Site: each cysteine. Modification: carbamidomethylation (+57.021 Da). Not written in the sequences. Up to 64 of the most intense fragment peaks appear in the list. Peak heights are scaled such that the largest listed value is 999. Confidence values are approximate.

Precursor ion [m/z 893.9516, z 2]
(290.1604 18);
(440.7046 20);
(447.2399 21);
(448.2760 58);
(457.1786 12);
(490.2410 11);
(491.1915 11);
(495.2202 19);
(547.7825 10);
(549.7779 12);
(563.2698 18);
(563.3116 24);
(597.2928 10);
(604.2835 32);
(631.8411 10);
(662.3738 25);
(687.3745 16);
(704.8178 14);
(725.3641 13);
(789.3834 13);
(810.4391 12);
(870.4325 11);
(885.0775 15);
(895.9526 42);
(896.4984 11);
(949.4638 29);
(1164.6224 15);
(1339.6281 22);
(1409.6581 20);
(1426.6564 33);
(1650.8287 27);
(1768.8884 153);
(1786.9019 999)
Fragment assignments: [(448.2760, "y4"), (662.3738, "y6 +VD"), (725.3641, "y13^2+"), (604.2835, "b5"), (563.2698, "b10^2+"), (1339.6281, "b12 +VD"), (1426.6564, "b13 +S"), (1786.9019, "parent")]
Assignment: HSLHETSSVFVDSLTK (90%)
Theoretical neutral mass: 1785.8897 Da
Explained intensity: 68%
Bonds covered: 5 of 15
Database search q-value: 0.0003
From protein: Filamin-A (FLNA, P21333)
Protein positions: 2525-2540
Protein's organism: Homo sapiens
Observed mass: 1785.889 Da
Order not shown by the fragments: H1-L3, H4-E5, T6-F10, V11-D12, L14-K16

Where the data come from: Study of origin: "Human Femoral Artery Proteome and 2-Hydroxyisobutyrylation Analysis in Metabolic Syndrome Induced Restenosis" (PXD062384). Species: Homo sapiens. Enzymatic digestion was performed using trypsin. The measurements were made on timsTOF Pro. Multiply charged fragments may be listed at their singly charged m/z, since the data were charge-deconvoluted.